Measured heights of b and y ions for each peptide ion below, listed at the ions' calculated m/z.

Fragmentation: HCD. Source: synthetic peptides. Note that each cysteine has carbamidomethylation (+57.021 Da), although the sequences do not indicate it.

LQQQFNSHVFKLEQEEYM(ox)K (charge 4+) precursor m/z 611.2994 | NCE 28
147.113|255 <y(1)>
242.150|1000 <b(2)>
294.148|84 <y(2)>
370.208|80 <b(3)>
457.212|58 <y(3)>
561.940|70 <y(13)+++>
586.254|60 <y(4)>
599.954|178 <y(14)+++>
607.292|787 <y(9)++>
615.307|53 <b(10)++>
648.977|337 <y(15)+++>
680.826|259 <y(10)++>
691.663|313 <y(16)+++>
715.297|73 <y(5)>
730.361|266 <y(11)++>
734.349|682 <y(17)+++>
766.028|241 <b(18)+++>
777.035|148 <y(18)+++>
798.890|154 <y(12)++>
842.406|148 <y(13)++>
864.447|64 <b(14)++>
899.427|113 <y(14)++>
972.398|149 <y(7)>
972.962|266 <y(15)++>
1085.482|71 <y(8)>

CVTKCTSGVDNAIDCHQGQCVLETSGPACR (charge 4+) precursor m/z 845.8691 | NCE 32
175.119|114 <y(1)>
252.123|99 <y(4)++>
260.106|189 <b(2)>
280.634|40 <y(5)++>
335.150|55 <y(2)>
361.154|76 <b(3)>
406.187|53 <y(3)>
497.228|40 <b(9)++>
503.239|395 <y(4)>
554.742|144 <b(10)++>
560.261|667 <y(5)>
611.763|117 <b(11)++>
647.282|1000 <b(12)++>
647.293|1000 <y(6)>
649.280|84 <b(5)>
711.303|51 <b(19)+++>
720.319|53 <y(19)+++>
748.341|742 <y(7)>
750.327|83 <b(6)>
764.647|93 <b(20)+++>
850.386|48 <y(15)++>
877.383|661 <y(8)>
878.379|244 <b(23)+++>
911.399|35 <y(25)+++>
973.911|45 <b(17)++>
987.914|84 <y(17)++>
990.467|461 <y(9)>
993.449|134 <b(9)>
1002.422|261 <b(18)++>
1044.456|64 <y(18)++>
1066.451|438 <b(19)++>
1089.536|48 <y(10)>
1108.476|87 <b(10)>
1146.467|179 <b(20)++>
1194.510|45 <y(21)++>
1196.001|186 <b(21)++>

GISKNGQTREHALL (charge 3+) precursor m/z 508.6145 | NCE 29
132.102|117 <y(1)>
171.113|60 <b(2)>
245.186|150 <y(2)>
258.145|15 <b(3)>
512.780|11 <y(9)++>
536.281|26 <b(10)++>
569.802|59 <y(10)++>
604.810|513 <b(11)++>
633.849|43 <y(11)++>
640.329|1000 <b(12)++>
677.365|286 <y(12)++>
696.871|166 <b(13)++>
1138.596|9 <y(10)>

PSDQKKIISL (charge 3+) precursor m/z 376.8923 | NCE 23
132.102|694 <y(1)>
185.092|92 <b(2)>
219.134|450 <y(2)>
300.119|845 <b(3)>
332.218|25 <y(3)>
342.687|64 <b(6)++>
399.229|186 <b(7)++>
415.279|463 <y(7)++>
428.178|36 <b(4)>
455.771|432 <b(8)++>
472.792|32 <y(8)++>
499.287|1000 <b(9)++>
516.308|380 <y(9)++>
556.273|36 <b(5)>
573.397|70 <y(5)>
684.367|39 <b(6)>
797.452|70 <b(7)>

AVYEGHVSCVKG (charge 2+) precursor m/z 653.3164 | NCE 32
171.113|439 <b(2)>
204.134|691 <y(2)>
303.203|100 <y(3)>
334.176|188 <b(3)>
393.700|116 <y(7)++>
422.203|219 <b(8)++>
422.211|219 <y(8)++>
463.233|129 <y(4)>
486.732|164 <y(9)++>
520.240|22 <b(5)>
550.265|601 <y(5)>
568.264|1000 <y(10)++>
617.798|180 <y(11)++>
649.334|329 <y(6)>
657.299|321 <b(6)>
756.367|327 <b(7)>
786.393|294 <y(7)>
843.400|944 <b(8)>
843.414|944 <y(8)>
972.457|506 <y(9)>
1003.430|359 <b(9)>
1102.499|316 <b(10)>
1135.520|879 <y(10)>

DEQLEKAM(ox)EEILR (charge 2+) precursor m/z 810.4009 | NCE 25
175.119|313 <y(1)>
245.077|177 <b(2)>
288.203|163 <y(2)>
373.135|852 <b(3)>
401.287|194 <y(3)>
486.219|460 <b(4)>
503.273|122 <y(8)++>
530.330|160 <y(4)>
567.795|86 <y(9)++>
615.262|308 <b(5)>
624.337|335 <y(10)++>
659.372|139 <y(5)>
688.366|799 <y(11)++>
752.887|1000 <y(12)++>
806.408|353 <y(6)>
814.394|268 <b(7)>
877.445|710 <y(7)>
1005.540|592 <y(8)>
1090.472|81 <b(9)>
1134.582|455 <y(9)>
1219.515|60 <b(10)>
1247.666|150 <y(10)>
1332.599|53 <b(11)>

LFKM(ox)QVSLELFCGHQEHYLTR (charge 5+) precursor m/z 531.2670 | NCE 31
175.119|167 <y(1)>
261.160|272 <b(2)>
276.167|177 <y(2)>
276.661|20 <y(4)++>
332.678|81 <b(5)++>
345.190|45 <y(5)++>
361.849|22 <y(8)+++>
380.856|26 <y(9)+++>
382.212|49 <b(6)++>
389.251|215 <y(3)>
389.255|215 <b(3)>
425.728|72 <b(7)++>
434.200|159 <y(10)+++>
473.741|73 <y(7)++>
483.223|213 <y(11)+++>
520.917|172 <y(12)+++>
536.290|83 <b(4)>
542.270|333 <y(8)++>
546.792|42 <b(9)++>
552.314|248 <y(4)>
563.932|66 <y(13)+++>
570.781|513 <y(9)++>
601.626|79 <y(14)+++>
630.637|91 <y(15)+++>
650.796|924 <y(10)++>
664.349|175 <b(5)>
676.868|39 <b(11)++>
689.373|172 <y(5)>
724.330|1000 <y(11)++>
763.417|56 <b(6)>
780.872|645 <y(12)++>
818.416|131 <y(6)>
845.394|492 <y(13)++>
850.449|58 <b(7)>
945.452|66 <y(15)++>
946.474|173 <y(7)>
1140.554|51 <y(9)>

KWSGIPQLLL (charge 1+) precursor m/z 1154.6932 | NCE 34
245.186|21 <y(2)>
315.182|106 <b(2)>
358.270|18 <y(3)>
402.214|43 <b(3)>
459.235|56 <b(4)>
486.329|36 <y(4)>
572.319|893 <b(5)>
583.381|1000 <y(5)>
669.372|59 <b(6)>
696.465|26 <y(6)>
797.430|143 <b(7)>
840.519|14 <y(8)>
910.515|242 <b(8)>
1023.599|187 <b(9)>
1026.598|14 <y(9)>

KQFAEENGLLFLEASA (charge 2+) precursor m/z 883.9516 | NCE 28
177.087|378 <y(2)>
248.124|268 <y(3)>
257.161|81 <b(2)>
377.167|244 <y(4)>
404.229|90 <b(3)>
475.266|124 <b(4)>
490.251|202 <y(5)>
509.254|207 <b(9)++>
565.796|622 <b(10)++>
604.309|259 <b(5)>
637.319|186 <y(6)>
639.330|789 <b(11)++>
695.872|479 <b(12)++>
733.352|180 <b(6)>
760.393|357 <b(13)++>
795.912|195 <b(14)++>
839.428|303 <b(15)++>
847.394|126 <b(7)>
904.416|163 <b(8)>
1017.500|586 <b(9)>
1130.584|1000 <b(10)>
1277.652|602 <b(11)>
1390.737|248 <b(12)>

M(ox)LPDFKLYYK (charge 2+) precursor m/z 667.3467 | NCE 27
147.113|93 <y(1)>
261.127|466 <b(2)>
310.176|106 <y(2)>
358.180|17 <b(3)>
431.247|12 <y(6)++>
473.239|60 <y(3)>
488.761|6 <y(7)++>
512.762|3 <b(8)++>
537.287|793 <y(8)++>
586.324|62 <y(4)>
593.829|42 <y(9)++>
620.275|17 <b(5)>
714.419|32 <y(5)>
748.370|6 <b(6)>
861.487|100 <y(6)>
976.514|39 <y(7)>
1024.517|37 <b(8)>
1073.567|1000 <y(8)>
1186.651|20 <y(9)>
1187.581|29 <b(9)>

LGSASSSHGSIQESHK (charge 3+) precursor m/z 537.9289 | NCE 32
147.113|37 <y(1)>
171.113|191 <b(2)>
258.145|41 <b(3)>
284.172|45 <y(2)>
371.198|57 <y(6)++>
371.204|57 <y(3)>
414.714|10 <y(7)++>
443.225|10 <y(8)++>
500.246|31 <y(4)>
503.246|12 <b(6)>
511.754|57 <y(9)++>
555.270|50 <y(10)++>
598.786|79 <y(11)++>
628.305|48 <y(5)>
642.302|288 <y(12)++>
677.821|171 <y(13)++>
721.337|452 <y(14)++>
733.337|9 <b(15)++>
749.848|1000 <y(15)++>
828.421|41 <y(7)>
871.390|13 <b(10)>
885.442|133 <y(8)>
1022.501|47 <y(9)>
1109.533|32 <y(10)>
1196.565|14 <y(11)>